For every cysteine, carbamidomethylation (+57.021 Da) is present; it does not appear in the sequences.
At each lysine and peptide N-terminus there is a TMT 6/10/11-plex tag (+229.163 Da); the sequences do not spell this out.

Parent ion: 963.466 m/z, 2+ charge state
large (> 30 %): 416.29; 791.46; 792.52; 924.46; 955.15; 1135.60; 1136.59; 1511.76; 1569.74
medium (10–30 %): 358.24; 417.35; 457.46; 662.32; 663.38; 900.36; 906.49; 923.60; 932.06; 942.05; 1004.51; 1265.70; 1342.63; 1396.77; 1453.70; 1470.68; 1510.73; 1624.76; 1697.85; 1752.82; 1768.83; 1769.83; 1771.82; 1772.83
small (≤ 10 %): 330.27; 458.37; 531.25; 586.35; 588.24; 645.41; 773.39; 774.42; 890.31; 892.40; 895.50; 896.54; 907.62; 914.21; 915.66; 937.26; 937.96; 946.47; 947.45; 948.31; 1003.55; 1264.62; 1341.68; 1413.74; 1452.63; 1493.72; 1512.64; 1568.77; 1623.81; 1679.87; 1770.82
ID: QVQN[-17.0265]GPSPDEMDIQR [uncertain, 60%]; QVQ[-17.0265]NGPSPDEMDIQR [outside chance, 10%]
Positional isomers that this scan does not fully resolve.
Neutral mass: 1924.917 Da
Assigned peaks (first sequence): {"330.27": "a1", "358.24": "b1", "416.29": "y3", "417.35": "y3 isotope", "457.46": "b2", "458.37": "b2 isotope", "531.25": "y4", "645.41": "y5-NH3", "662.32": "y5", "773.39": "y6-H2O", "774.42": "y6-NH3", "791.46": "y6", "792.52": "y6 isotope", "895.50": "a7", "906.49": "y7", "907.62": "y7 isotope", "923.60": "b7", "1003.55": "y8", "1135.60": "b9", "1264.62": "b10", "1341.68": "y12", "1452.63": "y13-NH3", "1493.72": "b12-NH3", "1510.73": "b12", "1568.77": "y14", "1623.81": "b13"}

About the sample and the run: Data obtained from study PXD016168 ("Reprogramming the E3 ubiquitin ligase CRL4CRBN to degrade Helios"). Material from Homo sapiens was analysed. The sample: run type: fraction series; strain: Jurkat; material: cells; health: T-cell acute lymphoblastic leukemia cell line; time: 4 hours; tmt channels: vehicle (DMSO) x3, ALV1 1 µM, ALV2 1 µM; fraction: 16. Digestion of the proteins employed trypsin. Note that the data were acquired on Orbitrap Fusion Lumos with CID fragmentation. Fragment masses are of low resolution, good to about 0.5 m/z.